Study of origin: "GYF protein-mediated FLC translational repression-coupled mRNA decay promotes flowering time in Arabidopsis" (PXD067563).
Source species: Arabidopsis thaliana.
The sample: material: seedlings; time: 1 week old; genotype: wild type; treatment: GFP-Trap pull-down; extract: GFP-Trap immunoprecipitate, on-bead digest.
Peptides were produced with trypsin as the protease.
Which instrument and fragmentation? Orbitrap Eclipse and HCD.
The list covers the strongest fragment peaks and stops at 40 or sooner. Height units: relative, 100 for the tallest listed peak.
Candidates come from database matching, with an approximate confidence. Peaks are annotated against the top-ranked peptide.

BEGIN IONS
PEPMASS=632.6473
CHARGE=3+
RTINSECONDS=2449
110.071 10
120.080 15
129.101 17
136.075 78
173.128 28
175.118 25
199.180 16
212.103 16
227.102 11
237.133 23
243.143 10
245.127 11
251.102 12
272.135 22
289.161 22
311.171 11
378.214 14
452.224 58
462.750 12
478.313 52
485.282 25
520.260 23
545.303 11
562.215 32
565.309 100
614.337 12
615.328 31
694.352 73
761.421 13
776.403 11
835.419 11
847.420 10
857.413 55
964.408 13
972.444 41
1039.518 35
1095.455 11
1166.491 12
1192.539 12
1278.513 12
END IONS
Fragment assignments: 565.309 = y4, 136.075 = immonium Y, 694.352 = y5, 452.224 = y3, 857.413 = y6, 478.313 = b4, 972.444 = y7, 1039.518 = b9, 562.215 = PEGYD internal, 175.118 = y1, 237.133 = HV internal, 520.260 = b9++, 272.135 = y2-NH3, 289.161 = y2, 761.421 = b7, 462.750 = b8++, 1192.539 = y9, 227.102 = PE internal, 110.071 = immonium H
Top hit: KIHVPEGYDYELYNR - 99%
PTMs: none
Formula: C87H126N22O26
Cleavages seen: 10 of 14
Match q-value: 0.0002